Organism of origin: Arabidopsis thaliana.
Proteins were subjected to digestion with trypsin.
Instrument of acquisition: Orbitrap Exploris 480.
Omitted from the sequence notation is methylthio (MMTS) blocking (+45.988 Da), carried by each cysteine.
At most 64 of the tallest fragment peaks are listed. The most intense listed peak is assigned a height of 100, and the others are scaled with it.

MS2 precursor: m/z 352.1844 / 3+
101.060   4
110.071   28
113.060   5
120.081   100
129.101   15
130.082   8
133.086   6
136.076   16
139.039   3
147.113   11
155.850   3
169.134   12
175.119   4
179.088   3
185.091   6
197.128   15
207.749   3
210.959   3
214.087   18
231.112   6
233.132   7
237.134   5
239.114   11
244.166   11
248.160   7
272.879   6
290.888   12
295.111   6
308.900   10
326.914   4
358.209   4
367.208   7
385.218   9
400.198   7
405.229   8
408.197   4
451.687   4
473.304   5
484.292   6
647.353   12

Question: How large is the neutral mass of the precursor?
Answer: From (m/z − 1.00728) × 3 we get 1053.531 Da.

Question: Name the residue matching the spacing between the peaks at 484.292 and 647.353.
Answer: The interval measures 163.061 and matches tyrosine (Y), residue mass 163.063.

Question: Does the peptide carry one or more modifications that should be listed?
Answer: Yes: oxidation on M2.

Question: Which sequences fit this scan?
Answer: FM[Oxidation]IYVHTK [confident]

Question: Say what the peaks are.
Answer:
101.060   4 none
110.071   28 imm. H
113.060   5 none
120.081   100 imm. F
129.101   15 y1-H2O
130.082   8 none
133.086   6 none
136.076   16 imm. Y
139.039   3 none
147.113   11 y1
155.850   3 none
169.134   12 none
175.119   4 none
179.088   3 none
185.091   6 none
197.128   15 none
207.749   3 none
210.959   3 none
214.087   18 none
231.112   6 b2-CH4SO
233.132   7 none
237.134   5 int. VH
239.114   11 int. HT
244.166   11 none
248.160   7 y2
272.879   6 none
290.888   12 none
295.111   6 b2
308.900   10 none
326.914   4 none
358.209   4 none
367.208   7 y3-H2O
385.218   9 y3
400.198   7 int. YVH
405.229   8 none
408.197   4 b3
451.687   4 none
473.304   5 none
484.292   6 y4
647.353   12 y5